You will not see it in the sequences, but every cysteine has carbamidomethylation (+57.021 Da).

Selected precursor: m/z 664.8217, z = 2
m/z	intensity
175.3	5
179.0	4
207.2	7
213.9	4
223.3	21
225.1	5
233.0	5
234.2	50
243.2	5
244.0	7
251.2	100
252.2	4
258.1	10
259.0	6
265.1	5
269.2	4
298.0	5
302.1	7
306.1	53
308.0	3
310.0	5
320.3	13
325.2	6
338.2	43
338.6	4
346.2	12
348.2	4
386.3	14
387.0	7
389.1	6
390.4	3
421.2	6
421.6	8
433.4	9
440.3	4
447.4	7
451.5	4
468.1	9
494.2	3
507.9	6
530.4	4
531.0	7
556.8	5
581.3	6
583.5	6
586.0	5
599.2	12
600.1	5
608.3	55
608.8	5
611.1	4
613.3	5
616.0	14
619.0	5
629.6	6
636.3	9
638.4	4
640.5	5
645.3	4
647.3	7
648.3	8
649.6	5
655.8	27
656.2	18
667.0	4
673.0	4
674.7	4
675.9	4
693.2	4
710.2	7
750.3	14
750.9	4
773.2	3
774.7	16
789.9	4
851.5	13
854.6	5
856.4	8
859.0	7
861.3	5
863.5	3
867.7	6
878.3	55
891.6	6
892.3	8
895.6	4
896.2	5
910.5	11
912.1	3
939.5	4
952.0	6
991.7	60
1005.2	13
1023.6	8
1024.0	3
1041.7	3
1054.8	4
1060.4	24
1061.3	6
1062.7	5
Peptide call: IHSIQNSQDMR (99%)
Mods: none | Chemical formula: C53H89N19O19S | Monoisotopic mass: 1327.6303 Da | Error: -1.1 ppm | Matched intensity: 48% | Backbone bonds with an ion: 8 of 10 | Protein: BAG family molecular chaperone regulator 2 (Bag2, Q91YN9) | Location: 60-70 | Observed mass: 1327.629 Da
Fragment annotation: 223.3 a2, 251.2 b2, 306.1 y2, 320.3 b3-H2O, 338.2 b3, 421.2 y3, 433.4 b4-H2O, 608.3 y10^2, 636.3 y5, 655.8 precursor-H2O^2, 750.3 y6, 861.3 y7-NH3, 878.3 y7, 991.7 y8, 1023.6 b9, 1060.4 y9-H2O, 1061.3 y9-H2O isotope

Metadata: The sample is from Mus musculus. The study asks which proteins the TP53 target E3 ubiquitin ligase RNF144B controls during suppression of transformation. Oncogene-expressing (E1A and HRas G12V) mouse embryonic fibroblasts carrying a control shRNA against Renilla luciferase or an shRNA against Rnf144b were compared by label-free steady-state proteomics in three biological replicates each. Conditions of this sample: material: oncogene-expressing (E1A, HRas G12V) mouse embryonic fibroblasts; genotype: Rnf144b knockdown (shRNA); medium: DMEM with 10% FBS. Proteins were cut into peptides with trypsin. MS2 spectra: HCD, acquired on Orbitrap Eclipse. Expect fragment mass errors of up to 0.5 m/z.